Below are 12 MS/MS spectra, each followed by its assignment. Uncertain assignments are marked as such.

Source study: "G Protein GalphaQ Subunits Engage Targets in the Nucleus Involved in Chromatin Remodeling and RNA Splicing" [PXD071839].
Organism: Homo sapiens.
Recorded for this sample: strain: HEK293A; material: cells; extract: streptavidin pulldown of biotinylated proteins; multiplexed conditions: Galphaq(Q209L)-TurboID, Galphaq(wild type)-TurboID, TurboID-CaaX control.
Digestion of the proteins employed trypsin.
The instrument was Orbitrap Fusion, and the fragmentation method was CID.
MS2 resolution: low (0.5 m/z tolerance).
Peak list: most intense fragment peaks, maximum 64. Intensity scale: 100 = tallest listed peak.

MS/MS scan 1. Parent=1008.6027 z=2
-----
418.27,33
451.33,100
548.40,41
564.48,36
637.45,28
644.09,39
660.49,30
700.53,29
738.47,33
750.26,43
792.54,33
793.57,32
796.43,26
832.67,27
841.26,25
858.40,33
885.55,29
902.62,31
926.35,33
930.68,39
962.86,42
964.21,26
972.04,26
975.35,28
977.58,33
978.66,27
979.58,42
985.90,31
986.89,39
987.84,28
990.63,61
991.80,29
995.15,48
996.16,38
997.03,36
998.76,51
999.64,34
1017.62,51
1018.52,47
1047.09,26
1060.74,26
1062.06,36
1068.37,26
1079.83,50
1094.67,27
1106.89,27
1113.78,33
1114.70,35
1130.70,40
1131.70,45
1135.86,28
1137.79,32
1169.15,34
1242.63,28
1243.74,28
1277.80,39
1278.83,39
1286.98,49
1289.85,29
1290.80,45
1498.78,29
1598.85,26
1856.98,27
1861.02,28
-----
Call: [+304.2071]-ILEIEDLFSSLK[+304.2071] picked at isotope +1
Chance of being right: 0.99
Next best: none close
Monoisotopic mass: 2014.1847 Da
Share of listed intensity explained: 26%
Organism: Homo sapiens
Measured neutral mass: 2015.191 Da (M+1 peak)
Stretches of unproven order: L2-E3
Identified fragments:
451.33 y1
998.76 y6
1017.62 b6
1130.70 b7
1278.83 b8+i
1277.80 b8
564.48 y2
738.47 y4
418.27 b1
1113.78 y7
902.62 b5
660.49 b3
885.55 y5
1242.63 y8
1243.74 y8+i

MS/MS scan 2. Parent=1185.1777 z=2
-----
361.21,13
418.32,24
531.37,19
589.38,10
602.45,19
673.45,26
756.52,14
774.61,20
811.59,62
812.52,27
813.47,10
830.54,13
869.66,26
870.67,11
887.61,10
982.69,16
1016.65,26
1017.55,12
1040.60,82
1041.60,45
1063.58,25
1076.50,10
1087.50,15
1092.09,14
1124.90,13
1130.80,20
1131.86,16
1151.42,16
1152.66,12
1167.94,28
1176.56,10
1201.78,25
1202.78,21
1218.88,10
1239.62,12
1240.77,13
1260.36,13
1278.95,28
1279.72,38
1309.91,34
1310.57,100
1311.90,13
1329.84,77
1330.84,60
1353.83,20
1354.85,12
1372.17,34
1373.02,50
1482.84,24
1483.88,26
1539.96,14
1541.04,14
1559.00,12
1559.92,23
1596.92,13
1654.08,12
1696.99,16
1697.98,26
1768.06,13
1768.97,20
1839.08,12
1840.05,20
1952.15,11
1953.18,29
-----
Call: [+304.2071]-IIAATIENAQPILQIDN[+0.9840]AR
Chance of being right: 0.85
Next best: none close
Monoisotopic mass: 2368.3287 Da
Share of listed intensity explained: 51%
Organism: Homo sapiens
Measured neutral mass: 2368.341 Da
Stretches of unproven order: P11-I12, L13-Q14, I15-D16, N17-R19
Identified fragments:
1040.60 y9
1329.84 b10
1330.84 b10+i
1041.60 y9+i
1016.65 b7
869.66 b6-H2O
1483.88 y13+i
673.45 b4
1201.78 b9
418.32 b1
1482.84 y13
1202.78 b9+i
1353.83 y12
1130.80 b8
774.61 b5
602.45 b3
531.37 b2
1696.99 y15
1131.86 b8+i
756.52 b5-H2O
1539.96 b12
1541.04 b12+i
830.54 y7
1768.06 y16
361.21 y3
1017.55 b7+i
1839.08 y17
1239.62 y11
1354.85 y12+i
1952.15 y18
870.67 b6-H2O+i
887.61 b6
589.38 y5

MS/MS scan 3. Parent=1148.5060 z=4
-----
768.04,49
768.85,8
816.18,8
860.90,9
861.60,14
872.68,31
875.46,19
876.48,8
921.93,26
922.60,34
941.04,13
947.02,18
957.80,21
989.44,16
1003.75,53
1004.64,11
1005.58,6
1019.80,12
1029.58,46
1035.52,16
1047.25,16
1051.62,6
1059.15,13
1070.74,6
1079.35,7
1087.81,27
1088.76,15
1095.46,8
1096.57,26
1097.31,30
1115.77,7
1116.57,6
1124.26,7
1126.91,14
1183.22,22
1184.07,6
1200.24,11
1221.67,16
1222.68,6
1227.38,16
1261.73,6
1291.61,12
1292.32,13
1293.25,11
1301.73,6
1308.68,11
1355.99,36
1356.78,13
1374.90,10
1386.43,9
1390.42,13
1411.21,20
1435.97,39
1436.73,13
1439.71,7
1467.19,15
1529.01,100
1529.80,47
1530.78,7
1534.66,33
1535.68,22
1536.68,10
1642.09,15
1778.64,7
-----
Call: [+304.2071]-WTPPQDSGGREDIVYSVTC[+57.0215]EQ[+0.9840]C[+57.0215]WPESGEC[+57.0215]GPC[+57.0215]EASVR
Chance of being right: 0.65
Next best: [+304.2071]-WTPPQDSGGREDIVYSVTC[+57.0215]EQC[+57.0215]WPESGEC[+57.0215]GPC[+57.0215]EASVR picked at isotope +1 0.20
Organism: Homo sapiens
Measured neutral mass: 4589.995 Da
Identified fragments, assuming the first:
1529.01 b23²⁺
1003.75 b15²⁺
768.04 y14²⁺
1029.58 b6
1435.97 b22²⁺
1355.99 b21²⁺
1534.66 y14
872.68 b13²⁺
921.93 b14²⁺
1096.57 b17²⁺
1535.68 y14+i
875.46 y8
1035.52 y9
1221.67 y11
1227.38 b19²⁺
1047.25 b16²⁺
941.04 y16²⁺
1291.61 b20²⁺ or y12-NH3
1308.68 y12
860.90 y15²⁺
876.48 y8+i
816.18 b12²⁺
1222.68 y11+i
1301.73 y34³⁺

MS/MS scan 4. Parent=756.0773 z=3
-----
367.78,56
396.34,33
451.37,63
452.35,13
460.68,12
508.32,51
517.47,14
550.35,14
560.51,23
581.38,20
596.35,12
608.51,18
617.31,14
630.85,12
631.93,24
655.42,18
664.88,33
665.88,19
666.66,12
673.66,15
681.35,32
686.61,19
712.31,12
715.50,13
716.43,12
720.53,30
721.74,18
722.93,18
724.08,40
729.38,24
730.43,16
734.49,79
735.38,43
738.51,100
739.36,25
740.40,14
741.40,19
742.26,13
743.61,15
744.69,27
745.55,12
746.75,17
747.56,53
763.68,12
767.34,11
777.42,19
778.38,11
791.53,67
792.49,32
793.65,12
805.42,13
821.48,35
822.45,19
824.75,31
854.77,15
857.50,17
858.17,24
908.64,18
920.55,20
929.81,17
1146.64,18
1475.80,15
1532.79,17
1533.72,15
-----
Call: [+304.2071]-VDTNAP[+15.9949]DLSLEGPEGK[+304.2071]
Chance of being right: 0.45
Next best: none close
Measured neutral mass: 2265.210 Da
Identified fragments:
738.51 b11²⁺
734.49 y4 or b4
791.53 y5
451.37 y1
367.78 y4²⁺ or b4²⁺
508.32 y2
396.34 y5²⁺
664.88 b10-H2O²⁺
792.49 y5+i
729.38 b11-H2O²⁺
920.55 y6
908.64 b15²⁺
1146.64 b8
608.51 b9-H2O²⁺ or y9-H2O²⁺
1532.79 b12 or y12
1475.80 b11
517.47 y7²⁺ or b7²⁺
617.31 y9²⁺ or b9²⁺
805.42 b5
452.35 y1+i
767.34 y12²⁺ or b12²⁺

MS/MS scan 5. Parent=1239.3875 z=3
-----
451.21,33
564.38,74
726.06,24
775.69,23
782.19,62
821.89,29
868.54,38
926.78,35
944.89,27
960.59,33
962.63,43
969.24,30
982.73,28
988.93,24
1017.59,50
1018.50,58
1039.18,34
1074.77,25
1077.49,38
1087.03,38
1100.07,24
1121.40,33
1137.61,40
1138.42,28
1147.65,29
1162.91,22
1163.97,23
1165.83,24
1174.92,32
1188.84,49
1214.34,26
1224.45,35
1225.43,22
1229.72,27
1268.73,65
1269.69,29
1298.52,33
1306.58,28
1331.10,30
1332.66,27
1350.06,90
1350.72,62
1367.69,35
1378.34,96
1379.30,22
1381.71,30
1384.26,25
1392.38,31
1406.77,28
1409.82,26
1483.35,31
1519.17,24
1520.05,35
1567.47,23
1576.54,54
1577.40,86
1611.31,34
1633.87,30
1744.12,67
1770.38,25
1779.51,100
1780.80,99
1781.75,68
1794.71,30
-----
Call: [+304.2071]-MK[+304.2071]GEVDVSLANVEGDLK[+304.2071]GPALDIK[+304.2071] picked at isotope +1
Chance of being right: 0.85
Next best: none close
Monoisotopic mass: 3714.1384 Da
Share of listed intensity explained: 40%
Organism: Homo sapiens
Measured neutral mass: 3715.141 Da (M+1 peak)
Stretches of unproven order: M1-K2, G3-E4, V5-D6, S8-L9, N11-V12, E13-D15, L16-K17, P19-L21
Identified fragments:
1378.34 b18²⁺
1350.06 b17²⁺
564.38 y2
1268.73 b6
782.19 y9²⁺
1350.72 b7-NH3
1576.54 b22²⁺
1017.59 y7
1077.49 b15²⁺
868.54 b2
1224.45 y18²⁺
1367.69 b7
926.78 b12²⁺
1039.18 y14²⁺
451.21 y1
960.59 y6
1174.92 y17²⁺
1331.10 y20²⁺
1269.69 b6+i
1074.77 y15²⁺
1519.17 b21²⁺
1165.83 y17-H2O²⁺
1567.47 b22-H2O²⁺

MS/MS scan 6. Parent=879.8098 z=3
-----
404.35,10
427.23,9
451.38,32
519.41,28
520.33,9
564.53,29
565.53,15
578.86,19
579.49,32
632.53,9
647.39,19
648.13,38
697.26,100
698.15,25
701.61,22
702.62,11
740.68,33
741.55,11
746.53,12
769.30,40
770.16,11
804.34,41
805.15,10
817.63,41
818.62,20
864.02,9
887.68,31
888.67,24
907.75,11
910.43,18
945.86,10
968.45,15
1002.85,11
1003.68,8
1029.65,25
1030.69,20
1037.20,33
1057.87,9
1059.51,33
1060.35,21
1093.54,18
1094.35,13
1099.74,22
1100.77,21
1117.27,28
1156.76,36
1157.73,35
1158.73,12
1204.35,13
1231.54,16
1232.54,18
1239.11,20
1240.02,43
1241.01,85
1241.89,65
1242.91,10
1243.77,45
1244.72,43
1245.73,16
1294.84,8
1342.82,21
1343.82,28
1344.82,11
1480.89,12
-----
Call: [+304.2071]-VDIDAPDVDVHGPDWHLK[+304.2071] picked at isotope +1
Chance of being right: 0.65
Next best: [+304.2071]-VDIN[+0.9840]APDVDVHGPDWHLK[+304.2071] picked at isotope +1 0.25
Measured neutral mass: 2636.408 Da (M+1 peak)
Identified fragments, assuming the first:
697.26 y9²⁺
804.34 y11²⁺
769.30 b12²⁺
1156.76 y7
1037.20 b16²⁺
1059.51 y16²⁺
451.38 y1
887.68 y4
564.53 y2
519.41 b2
1343.82 b10
1117.27 y17²⁺
1099.74 y6
701.61 y3
1093.54 b17²⁺
910.43 y13²⁺
968.45 b15²⁺
1480.89 b11
702.62 y3+i
1344.82 b10+i
945.86 y14²⁺
404.35 b1
632.53 b3
520.33 b2+i

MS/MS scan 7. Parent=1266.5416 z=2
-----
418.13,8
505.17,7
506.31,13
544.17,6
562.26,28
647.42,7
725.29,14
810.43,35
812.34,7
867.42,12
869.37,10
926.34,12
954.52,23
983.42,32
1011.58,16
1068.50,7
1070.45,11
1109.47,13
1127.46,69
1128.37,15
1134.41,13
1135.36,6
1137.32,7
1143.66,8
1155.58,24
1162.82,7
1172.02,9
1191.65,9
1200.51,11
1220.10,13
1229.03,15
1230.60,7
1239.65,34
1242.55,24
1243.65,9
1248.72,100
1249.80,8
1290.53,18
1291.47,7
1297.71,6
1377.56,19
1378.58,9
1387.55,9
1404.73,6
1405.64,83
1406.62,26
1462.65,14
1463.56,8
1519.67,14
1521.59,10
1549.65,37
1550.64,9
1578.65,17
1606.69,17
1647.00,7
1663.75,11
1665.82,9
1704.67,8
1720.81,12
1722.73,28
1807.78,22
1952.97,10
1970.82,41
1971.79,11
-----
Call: [+304.2071]-GGGGGGYGSGGSSYGSGGGSYGSGGGGGGG
Chance of being right: 0.99
Next best: none close
Monoisotopic mass: 2531.0506 Da
Share of listed intensity explained: 73%
Organism: Homo sapiens
Measured neutral mass: 2531.069 Da
Stretches of unproven order: G1-G6
Identified fragments:
1405.64 b14
1127.46 y16
1970.82 b21
1549.65 b16
810.43 b7
983.42 y14
562.26 y9
1722.73 y23
1406.62 b14+i
1242.55 b13
1155.58 b12
954.52 b9
1807.78 b20
1377.56 y18
1290.53 y17
1578.65 y21
1606.69 b17
1011.58 b10
1128.37 y16+i
725.29 y10
1462.65 b15
1109.47 y16-H2O
1720.81 b19
867.42 b8
926.34 y13
1070.45 y15
1663.75 b18
1971.79 b21+i
1521.59 y20
869.37 y12
1550.64 b16+i
1665.82 y22
1243.65 b13+i
1378.58 y18+i
1387.55 b14-H2O
418.13 y7
1704.67 y23-H2O
1463.56 b15+i
1068.50 b11
812.34 y11
1291.47 y17+i
505.17 y8
647.42 b6
544.17 y9-H2O

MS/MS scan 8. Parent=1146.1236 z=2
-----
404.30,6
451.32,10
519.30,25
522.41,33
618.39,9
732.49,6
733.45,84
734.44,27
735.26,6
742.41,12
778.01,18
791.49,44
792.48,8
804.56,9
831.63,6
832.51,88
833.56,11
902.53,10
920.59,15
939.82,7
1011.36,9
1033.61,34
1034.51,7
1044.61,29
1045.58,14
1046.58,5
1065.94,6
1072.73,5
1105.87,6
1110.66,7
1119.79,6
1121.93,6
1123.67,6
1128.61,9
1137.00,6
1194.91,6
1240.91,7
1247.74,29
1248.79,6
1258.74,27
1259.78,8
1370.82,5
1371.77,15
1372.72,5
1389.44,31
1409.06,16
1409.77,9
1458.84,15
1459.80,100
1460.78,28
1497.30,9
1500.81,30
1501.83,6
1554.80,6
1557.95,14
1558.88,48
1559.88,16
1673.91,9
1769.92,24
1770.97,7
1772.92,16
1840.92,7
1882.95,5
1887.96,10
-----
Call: [+304.2071]-VDVDVPDVN[+0.9840]IEGPDAK[+304.2071]
Chance of being right: 0.98
Next best: none close
Monoisotopic mass: 2290.2190 Da
Share of listed intensity explained: 79%
Organism: Homo sapiens
Measured neutral mass: 2290.233 Da
Stretches of unproven order: P6-D7, V8-N9, P13-D14
Identified fragments:
1459.80 y11
832.51 b5
733.45 b4
1558.88 y12
791.49 y5
1033.61 y7
522.41 y2
1500.81 b11
1044.61 b7
1247.74 y9
1460.78 y11+i
734.44 y4
1258.74 b9
519.30 b2
1769.92 b14
1772.92 y14
1559.88 y12+i
1371.77 b10
920.59 y6
1557.95 b12
1045.58 b7+i
833.56 b5+i
902.53 y6-H2O
451.32 y1
1887.96 y15
1673.91 y13
804.56 a5
618.39 b3
1259.78 b9+i
792.48 y5+i
1840.92 b15
1770.97 b14+i
1034.51 y7+i
404.30 b1
1501.83 b11+i
1248.79 y9+i
735.26 y4+i
1372.72 b10+i

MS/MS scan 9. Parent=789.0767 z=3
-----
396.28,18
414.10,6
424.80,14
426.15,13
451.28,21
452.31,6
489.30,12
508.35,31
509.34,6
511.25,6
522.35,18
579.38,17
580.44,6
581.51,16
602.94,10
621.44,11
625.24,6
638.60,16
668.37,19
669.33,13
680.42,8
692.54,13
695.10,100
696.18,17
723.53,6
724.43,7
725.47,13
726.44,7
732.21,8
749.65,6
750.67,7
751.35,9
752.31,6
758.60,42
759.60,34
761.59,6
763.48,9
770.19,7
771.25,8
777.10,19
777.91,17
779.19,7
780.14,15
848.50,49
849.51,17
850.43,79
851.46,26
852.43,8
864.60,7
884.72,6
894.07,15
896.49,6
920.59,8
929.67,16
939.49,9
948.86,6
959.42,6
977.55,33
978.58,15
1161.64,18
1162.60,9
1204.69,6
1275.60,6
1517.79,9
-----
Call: [+304.2071]-MDAEVPDVNIEGPD[+57.0215]AK[+304.2071]
Chance of being right: 0.65
Next best: none close
Measured neutral mass: 2364.208 Da
Identified fragments:
695.10 b10²⁺
850.43 b5
848.50 y5
758.60 y11²⁺
977.55 y6
851.46 b5+i
451.28 y1
522.35 y2
396.28 y4²⁺
1161.64 b8
849.51 y5+i
638.60 b9²⁺
581.51 b8²⁺
978.58 y6+i
424.80 y5²⁺
489.30 y6²⁺
602.94 y8²⁺
751.35 b4
1162.60 b8+i
1517.79 b11
1204.69 y8
752.31 b4+i
452.31 y1+i
1275.60 b9

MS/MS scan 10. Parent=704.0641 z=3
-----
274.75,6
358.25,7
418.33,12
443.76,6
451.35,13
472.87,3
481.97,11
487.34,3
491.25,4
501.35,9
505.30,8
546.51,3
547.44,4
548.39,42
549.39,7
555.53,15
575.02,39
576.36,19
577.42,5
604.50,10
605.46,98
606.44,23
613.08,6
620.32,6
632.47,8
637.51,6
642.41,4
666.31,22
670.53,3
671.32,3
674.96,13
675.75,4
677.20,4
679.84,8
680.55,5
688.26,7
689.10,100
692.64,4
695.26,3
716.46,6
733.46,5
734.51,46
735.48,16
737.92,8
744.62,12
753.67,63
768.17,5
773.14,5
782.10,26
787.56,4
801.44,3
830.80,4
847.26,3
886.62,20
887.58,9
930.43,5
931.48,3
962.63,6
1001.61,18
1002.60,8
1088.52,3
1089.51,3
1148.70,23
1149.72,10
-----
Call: [+304.2071]-ISAPNVDFN[+0.9840]LEGPK[+304.2071]
Chance of being right: 0.98
Next best: none close
Monoisotopic mass: 2109.1603 Da
Share of listed intensity explained: 81%
Organism: Homo sapiens
Measured neutral mass: 2109.170 Da
Stretches of unproven order: P4-N5
Identified fragments:
689.10 b10²⁺
605.46 y3
753.67 b11²⁺
734.51 y4
548.39 y2
575.02 b8²⁺
782.10 b12²⁺
1148.70 b8
606.44 y3+i
886.62 b6
576.36 b3
1001.61 b7
735.48 y4+i
555.53 y7²⁺
451.35 y1
744.62 b11-H2O²⁺
418.33 b1
481.97 y6²⁺
1149.72 b8+i
887.58 b6+i
501.35 b7²⁺
679.84 b10-H2O²⁺
1002.60 b7+i
632.47 b9²⁺
505.30 b2
549.39 y2+i
274.75 y2²⁺
962.63 y6
716.46 y4-H2O
613.08 y8²⁺
577.42 b3+i
768.17 y11²⁺
787.56 b5
487.34 b2-H2O

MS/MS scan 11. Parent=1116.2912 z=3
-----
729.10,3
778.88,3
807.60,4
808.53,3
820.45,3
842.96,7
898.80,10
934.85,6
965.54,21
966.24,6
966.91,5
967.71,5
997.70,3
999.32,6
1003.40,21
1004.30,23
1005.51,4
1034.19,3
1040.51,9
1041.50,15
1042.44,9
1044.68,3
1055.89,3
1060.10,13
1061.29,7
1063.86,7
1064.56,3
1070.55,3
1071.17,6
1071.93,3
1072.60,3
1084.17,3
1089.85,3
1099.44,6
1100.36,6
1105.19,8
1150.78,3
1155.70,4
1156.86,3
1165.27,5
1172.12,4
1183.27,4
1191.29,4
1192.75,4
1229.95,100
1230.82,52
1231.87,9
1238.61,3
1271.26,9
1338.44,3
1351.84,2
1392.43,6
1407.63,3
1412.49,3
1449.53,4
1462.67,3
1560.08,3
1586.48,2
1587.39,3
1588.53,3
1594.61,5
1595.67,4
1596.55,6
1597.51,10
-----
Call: [+304.2071]-LASYLD[+57.0215]K[+304.2071]VQALEEANNDLENK[+304.2071]
Chance of being right: 0.25
Next best: [+304.2071]-LASYLDK[+304.2071]VQALEE[+57.0215]ANNDLENK[+304.2071] 0.05
The fragments leave the site open.
Measured neutral mass: 3345.852 Da
Identified fragments, assuming the first:
807.60 y4

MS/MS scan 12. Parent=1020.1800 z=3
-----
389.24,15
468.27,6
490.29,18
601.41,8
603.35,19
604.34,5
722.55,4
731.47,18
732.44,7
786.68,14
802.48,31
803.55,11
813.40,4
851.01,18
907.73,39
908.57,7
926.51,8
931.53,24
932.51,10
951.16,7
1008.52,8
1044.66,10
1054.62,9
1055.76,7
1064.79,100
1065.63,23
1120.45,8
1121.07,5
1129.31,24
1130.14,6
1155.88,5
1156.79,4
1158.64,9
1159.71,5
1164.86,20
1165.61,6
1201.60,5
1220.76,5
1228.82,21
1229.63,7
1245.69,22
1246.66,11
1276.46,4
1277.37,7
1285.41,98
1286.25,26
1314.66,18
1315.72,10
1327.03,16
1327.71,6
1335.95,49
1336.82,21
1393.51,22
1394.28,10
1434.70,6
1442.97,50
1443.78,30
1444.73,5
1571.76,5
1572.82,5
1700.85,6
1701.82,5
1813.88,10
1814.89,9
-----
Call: [+304.2071]-YC[+57.0215]GQLQM[+15.9949]IQ[+0.9840]EQISNLEAQITDVR
Chance of being right: 0.90
Next best: [+304.2071]-YC[+57.0215]GQLQM[+15.9949]IQEQ[+0.9840]ISNLEAQITDVR 0.05
The fragments leave the site open.
Monoisotopic mass: 3057.5072 Da
Share of listed intensity explained: 76%
Organism: Homo sapiens
Measured neutral mass: 3057.518 Da
Stretches of unproven order: C2-Q4, Q9-E10
Identified fragments, assuming the first:
1064.79 b15²⁺
1285.41 b19²⁺
1442.97 b22²⁺
1335.95 b20²⁺
907.73 b12²⁺
802.48 y7
1129.31 b16²⁺
931.53 y8
1393.51 b21²⁺
1245.69 y11
1228.82 b18²⁺
1164.86 b17²⁺
603.35 y5
851.01 b11²⁺
731.47 y6
1314.66 b8
490.29 y4
389.24 y3
1246.66 y11+i
803.55 y7+i
1315.72 b8+i
1813.88 b12
1044.66 y9
932.51 y8+i
1814.89 b12+i
1158.64 y10
1054.62 b6
601.41 b7²⁺
926.51 b5
951.16 b13²⁺
732.44 y6+i
1055.76 b6+i
1700.85 b11
468.27 b1
604.34 y5+i
1201.60 b7
1572.82 b10
1701.82 b11+i
1159.71 y10+i
813.40 b4